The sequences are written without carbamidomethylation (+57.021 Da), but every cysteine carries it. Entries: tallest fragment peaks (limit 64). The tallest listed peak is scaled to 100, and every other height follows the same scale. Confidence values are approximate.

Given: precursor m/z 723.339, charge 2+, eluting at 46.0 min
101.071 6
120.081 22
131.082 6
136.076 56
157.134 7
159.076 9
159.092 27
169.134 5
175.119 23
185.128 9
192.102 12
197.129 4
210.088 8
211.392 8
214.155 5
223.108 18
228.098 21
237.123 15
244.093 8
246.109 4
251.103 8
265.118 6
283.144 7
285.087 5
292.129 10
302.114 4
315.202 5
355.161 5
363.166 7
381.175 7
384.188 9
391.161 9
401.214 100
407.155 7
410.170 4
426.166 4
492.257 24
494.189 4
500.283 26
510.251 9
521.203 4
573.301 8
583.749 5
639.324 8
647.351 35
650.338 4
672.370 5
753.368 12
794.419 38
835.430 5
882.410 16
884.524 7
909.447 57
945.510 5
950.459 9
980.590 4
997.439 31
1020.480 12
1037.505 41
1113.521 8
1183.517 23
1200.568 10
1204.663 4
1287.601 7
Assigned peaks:
175.119: y1
401.214: y3
500.283: y4
647.351: y5
794.419: y6
909.447: y7
1037.505: y8
1200.568: y9
1287.601: y10
159.076: b2
246.109: b3
384.188: y3-17
1020.480: y8-17
510.251: y8-18(2+)
228.098: b3-18
391.161: b4-18
131.082: a2
169.134: internal VP-28
197.129: internal VP
223.108: internal SY-28
244.093: internal QD
251.103: internal SY
292.129: internal YQ
407.155: internal YQD
410.170: internal DFF
494.189: internal SYQD
101.071: imm Q
120.081: imm F
136.076: imm Y
Peptide call: ASSYQDFFVPER, very strong
Modified residues: none | Formula: C66H92N16O21 | Calculated mass: 1444.6623 Da | Intensity explained: 64% | Backbone bonds with an ion: 9 of 11 | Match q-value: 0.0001 | Protein match: site-specific DNA-methyltransferase (adenine-specific) (slr6095, Q6YRQ9) | Protein positions: 39-50 | Taxon: Synechocystis sp. | Observed mass: 1444.663 Da
Probable second peptide in the scan: LAFYDYVGNSPAK (2+, m/z 722.86): b2 185.128, y3 315.202, y6 573.301, y7 672.370, y8 835.430, y9 950.459, y10 1113.521

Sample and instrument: Sample organism: Synechocystis sp. PCC 6803 substr. GT-I. Sample conditions: strain: PCC 6803 substrain GT-I; material: cells; medium: BG-11; setting: turbidostat photobioreactor, artificial day-night light regime, 7% CO2. Proteins were subjected to digestion with trypsin. Acquisition: HCD on Q Exactive HF.